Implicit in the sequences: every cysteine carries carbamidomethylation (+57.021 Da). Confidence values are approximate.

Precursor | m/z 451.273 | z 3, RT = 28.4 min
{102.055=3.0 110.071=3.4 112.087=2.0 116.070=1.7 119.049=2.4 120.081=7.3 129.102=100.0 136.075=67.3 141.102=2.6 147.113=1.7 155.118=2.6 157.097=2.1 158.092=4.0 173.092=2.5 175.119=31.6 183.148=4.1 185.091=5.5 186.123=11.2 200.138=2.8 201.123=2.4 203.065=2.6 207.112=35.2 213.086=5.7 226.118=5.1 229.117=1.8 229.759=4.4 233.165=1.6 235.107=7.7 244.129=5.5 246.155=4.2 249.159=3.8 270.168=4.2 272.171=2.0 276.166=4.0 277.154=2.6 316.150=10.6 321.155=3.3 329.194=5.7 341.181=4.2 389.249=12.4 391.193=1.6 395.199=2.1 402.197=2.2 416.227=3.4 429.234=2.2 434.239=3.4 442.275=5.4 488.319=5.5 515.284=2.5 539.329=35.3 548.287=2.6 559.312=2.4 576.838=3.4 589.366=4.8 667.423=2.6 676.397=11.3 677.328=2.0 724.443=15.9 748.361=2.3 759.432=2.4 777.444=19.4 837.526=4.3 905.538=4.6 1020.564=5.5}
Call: AKSDLLGKPLGPR
ID confidence: very strong, 99%
Could also be: none in contention
Modified residues: none
Molecular formula: C60H106N18O17
Calculated monoisotopic mass: 1350.7983 Da
Share of listed intensity explained: 26%
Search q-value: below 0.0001
From protein: Ribonucleoprotein PTB-binding 1 (RAVER1, Q8IY67)
Residues: 189-201
Species: Homo sapiens
Stretches of unproven order: A1-K2, S3-D4
Fragment ions: y5+ 539.329, y1+ 175.119, y7+ 724.443, int SDL 316.150, y3+ 329.194, y4+ 442.275, y8+ 837.526, y5++ 270.168, y1-NH3+ 158.092, y11++ 576.838, b2+ 200.138, y6+ 667.423, b5+ 515.284, int SDLL 429.234, b4+ 402.197, imm R-NH3 112.087, y2+ 272.171
Probable second peptide in the scan: YAPDKTSTVLTR, charge 3, m/z 451.25; its peaks: b2+ 235.107, y2+ 276.166, y3+ 389.249, y4+ 488.319, y5+ 589.366, y6+ 676.397, y7+ 777.444, y8+ 905.538, y9+ 1020.564

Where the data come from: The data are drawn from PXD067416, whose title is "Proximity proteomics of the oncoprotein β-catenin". Organism(s): Homo sapiens. The sample: strain: HEK293T; material: cells, streptavidin pull-down of biotinylated proteins; treatment: biotin; dose: 500 µM biotin; time: 3 h biotin labelling; medium: DMEM with 10% fetal bovine serum. Proteins were subjected to digestion with trypsin. MS instrument: LTQ Orbitrap Velos | fragmentation: HCD.